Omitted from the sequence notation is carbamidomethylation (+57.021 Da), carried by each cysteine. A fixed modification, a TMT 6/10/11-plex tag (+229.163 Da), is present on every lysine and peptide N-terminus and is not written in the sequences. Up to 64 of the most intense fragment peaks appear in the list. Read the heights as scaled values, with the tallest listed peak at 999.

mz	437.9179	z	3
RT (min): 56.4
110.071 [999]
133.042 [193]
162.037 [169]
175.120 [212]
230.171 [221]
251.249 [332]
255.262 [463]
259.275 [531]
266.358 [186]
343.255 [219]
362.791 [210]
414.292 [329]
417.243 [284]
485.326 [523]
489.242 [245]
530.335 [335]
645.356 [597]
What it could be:
  LAACHILER	0.99
Mods: only the fixed ones
Precursor error: -1.0 ppm
Intensity explained: 65%
Bond coverage: 7 of 8
Source protein: Protein FAM83E (Fam83e, Q80XS7)
Residues: 341-349
Precursor neutral mass: 1310.732 Da
Residues whose order the peaks leave open: L7-E8
Interpreted peaks:
110.071: Imm-H
645.356: b(4)
485.326: b(3)
530.335: y(4)
414.292: b(2)
417.243: y(3)
230.171: tag ion
343.255: b(1)
175.120: y(1)
133.042: Imm-C(cam)

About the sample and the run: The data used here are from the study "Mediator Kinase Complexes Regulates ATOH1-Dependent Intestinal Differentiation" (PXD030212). The sample was sourced from Mus musculus. The study asks how the Mediator kinases CDK8 and CDK19 control intestinal secretory cell differentiation. Mouse small intestinal organoids lacking both kinases were compared with wild-type organoids by phospho-proteomics, and Mediator and SWI/SNF interactors were identified by immunoprecipitation (MED1, MED12, ARID1A, IgG controls). The one deposited run is a TMT-multiplexed mix of conditions. Conditions of this sample: material: small intestinal organoids. Protease for the digest: trypsin. Instrument: Orbitrap Exploris 480.